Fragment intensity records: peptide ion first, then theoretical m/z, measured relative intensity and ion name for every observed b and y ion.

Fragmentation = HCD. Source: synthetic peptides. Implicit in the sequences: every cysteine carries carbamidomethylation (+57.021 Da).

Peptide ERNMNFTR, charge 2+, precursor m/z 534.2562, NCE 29
175.119 37 y1
276.167 6 y2
286.151 9 b2
323.142 3 b5++
400.194 4 b3
423.235 10 y3
469.735 100 y7++
531.234 4 b4
537.278 15 y4
645.277 13 b5
668.318 11 y5
782.361 33 y6
792.346 14 b6
893.393 16 b7

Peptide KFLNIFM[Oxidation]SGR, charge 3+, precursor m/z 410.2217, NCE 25
175.119 4 y1
232.140 6 y2
233.608 3 y4++
252.152 1 b4++
276.171 3 b2
307.142 21 y5++
319.172 50 y3
363.684 3 y6++
382.229 2 b6++
389.255 6 b3
466.208 100 y4
503.298 25 b4
613.276 38 y5
616.382 80 b5
726.360 1 y6
763.450 9 b6

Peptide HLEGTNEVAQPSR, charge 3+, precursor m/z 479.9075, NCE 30
175.119 8 y1
180.106 3 y3++
251.150 11 b2
262.151 2 y2
359.204 46 y3
380.193 4 b3
391.177 11 b7++
437.214 5 b4
487.262 23 y4
538.262 8 b5
558.299 100 y5
652.305 27 b6
657.368 15 y6
781.348 62 b7
786.410 3 y7
880.416 6 b8
951.453 4 b9

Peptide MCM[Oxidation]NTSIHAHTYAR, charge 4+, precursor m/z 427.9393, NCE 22
175.119 1 y1
246.156 8 y2
255.637 10 y4++
285.812 5 y7+++
292.078 11 b2
323.507 1 y8+++
352.518 2 y9+++
359.685 6 y6++
386.200 6 y10+++
400.497 4 b10+++
409.219 13 y3
439.114 1 b3
473.226 24 y12+++
484.757 42 y8++
510.267 9 y4
526.570 100 y13+++
528.273 56 y9++
553.157 8 b4
578.797 8 y10++
600.241 6 b10++
635.818 13 y11++
647.326 8 y5
654.204 4 b5
718.363 8 y6

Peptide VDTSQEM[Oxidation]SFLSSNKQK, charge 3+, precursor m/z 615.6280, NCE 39
147.113 65 y1
215.103 73 b2
275.171 20 y2
316.150 5 b3
346.190 6 y6++
402.732 5 y7++
403.266 23 y3
517.309 16 y4
604.341 35 y5
691.373 100 y6
804.457 52 y7
951.526 22 y8
1038.558 33 y9
1185.593 7 y10
1314.636 6 y11

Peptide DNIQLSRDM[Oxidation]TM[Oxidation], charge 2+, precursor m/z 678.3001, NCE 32
166.053 16 y1
230.077 100 b2
267.101 11 y2
343.161 23 b3
471.220 6 b4
584.304 2 b5
685.264 7 y5
772.296 37 y6
885.380 43 y7
942.464 3 b8
1013.439 25 y8
1089.499 3 b9
1126.523 3 y9
1190.547 2 b10

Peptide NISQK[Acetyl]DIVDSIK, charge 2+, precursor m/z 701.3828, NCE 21
147.113 6 y1
228.134 59 b2
260.197 2 y2
315.166 6 b3
347.229 6 y3
443.225 3 b4
462.256 13 y4
544.303 7 y9++
561.324 9 y5
587.819 100 y10++
613.330 9 b5
644.361 14 y11++
674.408 4 y6
728.357 2 b6
789.435 18 y7
841.441 4 b7
940.510 5 b8
959.541 19 y8
1055.537 3 b9
1087.599 12 y9
1142.569 1 b10
1174.631 91 y10
1255.653 2 b11